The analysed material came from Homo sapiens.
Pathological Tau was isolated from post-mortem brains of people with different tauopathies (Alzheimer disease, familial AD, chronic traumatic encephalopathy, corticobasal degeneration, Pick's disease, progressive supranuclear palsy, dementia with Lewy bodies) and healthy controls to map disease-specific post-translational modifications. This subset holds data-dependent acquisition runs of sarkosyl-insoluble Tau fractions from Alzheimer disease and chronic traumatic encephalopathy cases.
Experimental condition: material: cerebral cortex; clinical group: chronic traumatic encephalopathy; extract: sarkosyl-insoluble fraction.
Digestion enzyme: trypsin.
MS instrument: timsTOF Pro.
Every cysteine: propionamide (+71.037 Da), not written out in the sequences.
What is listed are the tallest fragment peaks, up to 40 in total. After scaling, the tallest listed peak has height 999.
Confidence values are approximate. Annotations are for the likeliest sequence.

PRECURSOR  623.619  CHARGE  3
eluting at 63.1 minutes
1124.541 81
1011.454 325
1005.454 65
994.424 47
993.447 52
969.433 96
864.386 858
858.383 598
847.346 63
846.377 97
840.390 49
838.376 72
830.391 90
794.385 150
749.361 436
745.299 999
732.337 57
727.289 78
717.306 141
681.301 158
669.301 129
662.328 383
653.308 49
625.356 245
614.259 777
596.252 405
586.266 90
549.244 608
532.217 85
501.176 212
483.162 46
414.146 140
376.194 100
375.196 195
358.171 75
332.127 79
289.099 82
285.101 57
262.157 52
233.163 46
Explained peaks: 375.20 (y3 +NNK); 549.24 (y4 +C); 662.33 (y5 +I); 749.36 (y6 +S); 864.39 (y7 +D); 1011.45 (y8 +F); 1124.54 (y9 +L); 285.10 (b2 +M(ox)H); 414.15 (b3 +E); 501.18 (b4 +S); 614.26 (b5 +L); 745.30 (b6 +M); 858.38 (b7 +L); 1005.45 (b8 +F); 358.17 (y3-NH3); 532.22 (y4-NH3); 732.34 (y6-NH3); 846.38 (y7-H2O); 993.45 (y8-H2O); 994.42 (y8-NH3); 483.16 (b4-H2O); 596.25 (b5-H2O); 681.30 (b6-CH4SO); 727.29 (b6-H2O); 794.39 (b7-CH4SO); 586.27 (a5); 717.31 (a6); 830.39 (a7)
Top candidate: M(ox)HESLMLFDSICNNK [99%]
Modifications: oxidation on M1 | Elemental formula: C78H125N21O26S3 | Explained intensity: 87% | Bonds covered: 11 of 14 | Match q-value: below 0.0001 | Source protein: Guanine nucleotide-binding protein G(o) subunit alpha (GNAO1, P09471) | Residues: 244-258 | Protein's organism: Homo sapiens | Neutral mass: 1867.835 Da